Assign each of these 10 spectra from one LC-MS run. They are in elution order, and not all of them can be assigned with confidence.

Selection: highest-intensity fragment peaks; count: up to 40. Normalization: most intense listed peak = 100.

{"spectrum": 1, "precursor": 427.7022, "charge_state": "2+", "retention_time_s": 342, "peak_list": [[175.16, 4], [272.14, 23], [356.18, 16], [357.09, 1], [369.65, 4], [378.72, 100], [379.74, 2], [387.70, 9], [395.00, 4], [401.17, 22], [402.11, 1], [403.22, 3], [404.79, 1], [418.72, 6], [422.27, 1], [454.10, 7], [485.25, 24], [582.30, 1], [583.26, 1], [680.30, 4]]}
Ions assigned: none made
Plausible peptides: no peptide assigned
Precursor neutral mass: 853.390 Da

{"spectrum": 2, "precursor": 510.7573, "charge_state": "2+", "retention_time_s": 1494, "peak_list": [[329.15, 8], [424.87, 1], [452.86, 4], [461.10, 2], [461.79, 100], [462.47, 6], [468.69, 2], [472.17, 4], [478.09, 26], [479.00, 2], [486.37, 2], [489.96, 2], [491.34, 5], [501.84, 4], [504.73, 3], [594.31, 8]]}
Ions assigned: none made
Plausible peptides: not identified
Precursor neutral mass: 1019.500 Da

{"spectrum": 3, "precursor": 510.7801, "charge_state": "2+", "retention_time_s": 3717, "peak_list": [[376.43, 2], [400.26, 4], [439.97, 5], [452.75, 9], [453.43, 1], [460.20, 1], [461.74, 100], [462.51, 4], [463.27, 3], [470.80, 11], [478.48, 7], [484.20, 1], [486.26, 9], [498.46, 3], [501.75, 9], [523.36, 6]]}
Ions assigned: none made
Plausible peptides: unidentified
Precursor neutral mass: 1019.546 Da

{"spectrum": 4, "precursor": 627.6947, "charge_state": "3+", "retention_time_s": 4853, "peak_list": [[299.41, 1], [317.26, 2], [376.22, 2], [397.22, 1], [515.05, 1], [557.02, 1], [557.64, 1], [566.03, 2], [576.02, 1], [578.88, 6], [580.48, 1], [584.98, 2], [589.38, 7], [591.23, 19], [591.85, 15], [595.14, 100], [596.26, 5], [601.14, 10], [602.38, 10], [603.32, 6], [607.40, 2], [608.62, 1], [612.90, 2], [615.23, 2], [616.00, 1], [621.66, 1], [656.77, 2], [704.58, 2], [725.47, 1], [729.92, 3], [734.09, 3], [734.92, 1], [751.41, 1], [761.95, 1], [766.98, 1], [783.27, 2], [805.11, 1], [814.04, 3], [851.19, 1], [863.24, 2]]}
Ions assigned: none made
Plausible peptides: unassigned
Precursor neutral mass: 1880.062 Da

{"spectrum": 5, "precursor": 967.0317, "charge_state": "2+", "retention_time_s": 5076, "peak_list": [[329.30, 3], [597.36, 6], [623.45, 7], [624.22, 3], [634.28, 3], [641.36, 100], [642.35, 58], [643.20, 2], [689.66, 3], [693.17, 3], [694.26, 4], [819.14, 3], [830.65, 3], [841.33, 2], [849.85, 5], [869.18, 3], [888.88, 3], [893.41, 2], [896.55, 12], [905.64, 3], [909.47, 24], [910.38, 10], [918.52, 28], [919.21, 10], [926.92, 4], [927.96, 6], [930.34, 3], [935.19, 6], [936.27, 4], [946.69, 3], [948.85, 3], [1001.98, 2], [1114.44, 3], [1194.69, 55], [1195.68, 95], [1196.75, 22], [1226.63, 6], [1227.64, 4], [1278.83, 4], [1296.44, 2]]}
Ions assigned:
b1	329.30
p-H3PO4²⁺	918.52
Plausible peptides:
1. [+229.1629]-VQHLT[+79.9663]LENEALK[+229.1629]	about even
Precursor neutral mass: 1932.049 Da

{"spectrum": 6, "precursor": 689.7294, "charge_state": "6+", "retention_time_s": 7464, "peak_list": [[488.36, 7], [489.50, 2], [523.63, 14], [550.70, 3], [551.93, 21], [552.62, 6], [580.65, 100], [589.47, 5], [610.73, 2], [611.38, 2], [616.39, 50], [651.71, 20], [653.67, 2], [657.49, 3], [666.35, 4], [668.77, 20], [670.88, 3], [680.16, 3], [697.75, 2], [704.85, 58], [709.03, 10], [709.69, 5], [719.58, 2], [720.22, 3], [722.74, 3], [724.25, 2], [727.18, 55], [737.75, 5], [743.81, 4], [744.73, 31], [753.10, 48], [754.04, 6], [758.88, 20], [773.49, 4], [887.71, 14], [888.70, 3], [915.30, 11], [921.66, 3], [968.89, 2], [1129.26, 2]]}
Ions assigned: none made
Plausible peptides: no reliable match
Precursor neutral mass: 4132.333 Da

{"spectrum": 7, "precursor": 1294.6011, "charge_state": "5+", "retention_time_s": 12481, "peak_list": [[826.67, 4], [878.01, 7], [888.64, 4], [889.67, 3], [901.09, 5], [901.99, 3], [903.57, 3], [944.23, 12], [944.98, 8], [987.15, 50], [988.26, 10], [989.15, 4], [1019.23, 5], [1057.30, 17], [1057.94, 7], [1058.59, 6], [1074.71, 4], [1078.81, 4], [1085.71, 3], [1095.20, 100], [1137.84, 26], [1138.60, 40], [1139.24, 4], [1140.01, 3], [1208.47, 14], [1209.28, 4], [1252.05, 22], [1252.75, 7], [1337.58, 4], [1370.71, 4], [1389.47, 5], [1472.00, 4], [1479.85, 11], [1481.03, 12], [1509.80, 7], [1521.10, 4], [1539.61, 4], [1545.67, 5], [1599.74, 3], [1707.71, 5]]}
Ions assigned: none made
Plausible peptides: no confident match
Precursor neutral mass: 6467.969 Da

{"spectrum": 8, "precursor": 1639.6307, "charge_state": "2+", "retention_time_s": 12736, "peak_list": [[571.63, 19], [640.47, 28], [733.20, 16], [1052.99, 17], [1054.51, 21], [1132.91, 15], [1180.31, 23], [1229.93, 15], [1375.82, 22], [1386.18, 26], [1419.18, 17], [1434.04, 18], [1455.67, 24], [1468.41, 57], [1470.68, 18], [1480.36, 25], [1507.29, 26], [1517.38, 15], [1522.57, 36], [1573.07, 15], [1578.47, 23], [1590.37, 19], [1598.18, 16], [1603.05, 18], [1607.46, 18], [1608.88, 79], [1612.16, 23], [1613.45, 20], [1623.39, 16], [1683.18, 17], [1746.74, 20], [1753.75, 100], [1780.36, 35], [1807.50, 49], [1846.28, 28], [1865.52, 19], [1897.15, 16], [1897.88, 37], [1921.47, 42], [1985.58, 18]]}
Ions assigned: none made
Plausible peptides: none found
Precursor neutral mass: 3277.247 Da

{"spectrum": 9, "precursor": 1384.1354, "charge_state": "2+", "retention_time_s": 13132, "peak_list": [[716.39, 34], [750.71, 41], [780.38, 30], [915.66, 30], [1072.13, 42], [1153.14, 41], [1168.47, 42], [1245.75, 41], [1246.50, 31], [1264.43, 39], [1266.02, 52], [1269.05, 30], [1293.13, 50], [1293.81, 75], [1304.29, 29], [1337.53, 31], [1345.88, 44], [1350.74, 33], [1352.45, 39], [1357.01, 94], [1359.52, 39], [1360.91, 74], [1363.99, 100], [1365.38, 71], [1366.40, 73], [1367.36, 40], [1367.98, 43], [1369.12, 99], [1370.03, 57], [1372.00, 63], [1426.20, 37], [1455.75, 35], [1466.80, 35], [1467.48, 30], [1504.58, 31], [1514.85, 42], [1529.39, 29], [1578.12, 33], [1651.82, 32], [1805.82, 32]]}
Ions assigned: none made
Plausible peptides: unknown
Precursor neutral mass: 2766.256 Da

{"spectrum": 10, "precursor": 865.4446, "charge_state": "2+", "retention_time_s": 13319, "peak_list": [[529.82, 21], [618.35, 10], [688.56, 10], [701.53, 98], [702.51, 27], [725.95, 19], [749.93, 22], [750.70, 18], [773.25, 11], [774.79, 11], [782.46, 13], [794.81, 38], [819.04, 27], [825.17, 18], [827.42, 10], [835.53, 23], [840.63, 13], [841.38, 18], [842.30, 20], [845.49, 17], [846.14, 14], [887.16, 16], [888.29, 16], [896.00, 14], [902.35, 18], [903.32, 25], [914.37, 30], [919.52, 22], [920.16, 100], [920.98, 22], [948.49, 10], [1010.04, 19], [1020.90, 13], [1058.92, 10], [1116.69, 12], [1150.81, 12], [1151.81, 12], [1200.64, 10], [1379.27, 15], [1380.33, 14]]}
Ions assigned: none made
Plausible peptides: unidentified
Precursor neutral mass: 1728.875 Da

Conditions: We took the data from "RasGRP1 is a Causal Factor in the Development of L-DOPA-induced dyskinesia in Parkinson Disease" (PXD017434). The origin of the sample is Mus musculus. The study asks how striatal RasGRP1 contributes to L-DOPA-induced dyskinesia in a 6-hydroxydopamine lesioned mouse model of Parkinson disease. Striatum from wild type and RasGRP1 knockout mice treated with L-DOPA was analysed by TMT-labelled phosphoproteomics, with both genotypes multiplexed in each plex. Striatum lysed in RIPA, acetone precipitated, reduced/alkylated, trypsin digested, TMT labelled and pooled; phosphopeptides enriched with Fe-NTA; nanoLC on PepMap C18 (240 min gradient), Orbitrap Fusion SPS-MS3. The sample: material: striatum; treatment: L-DOPA; extract: phosphopeptide enrichment (Fe-NTA). Protein digestion was performed with trypsin. Acquisition details: instrument Orbitrap Fusion, fragmentation CID. Expect fragment mass errors of up to 0.5 m/z.